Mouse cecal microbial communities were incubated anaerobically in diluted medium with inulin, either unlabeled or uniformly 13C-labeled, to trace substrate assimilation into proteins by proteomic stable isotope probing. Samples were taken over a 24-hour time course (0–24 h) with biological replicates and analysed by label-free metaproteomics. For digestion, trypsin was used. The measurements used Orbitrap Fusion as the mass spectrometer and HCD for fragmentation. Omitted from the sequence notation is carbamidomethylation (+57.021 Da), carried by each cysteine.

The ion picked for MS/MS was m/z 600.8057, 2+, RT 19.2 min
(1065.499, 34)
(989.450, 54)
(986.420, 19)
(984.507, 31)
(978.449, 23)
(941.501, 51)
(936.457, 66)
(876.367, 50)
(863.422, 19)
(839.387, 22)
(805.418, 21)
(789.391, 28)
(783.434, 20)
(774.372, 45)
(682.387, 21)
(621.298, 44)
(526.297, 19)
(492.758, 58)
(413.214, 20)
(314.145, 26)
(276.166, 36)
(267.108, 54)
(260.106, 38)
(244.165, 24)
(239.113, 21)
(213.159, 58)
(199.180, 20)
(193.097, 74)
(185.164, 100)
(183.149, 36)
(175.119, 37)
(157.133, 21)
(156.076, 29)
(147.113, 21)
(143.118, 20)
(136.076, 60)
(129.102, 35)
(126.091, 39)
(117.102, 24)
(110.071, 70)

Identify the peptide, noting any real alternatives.
VCGTTGVIVSAH
P(correct): 99%
Other possibilities: none close

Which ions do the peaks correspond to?
156.076 -> y1, 314.145 -> y3, 413.214 -> y4, 526.297 -> y5, 682.387 -> y7, 783.434 -> y8, 941.501 -> y10, 260.106 -> b2, 110.071 -> immonium H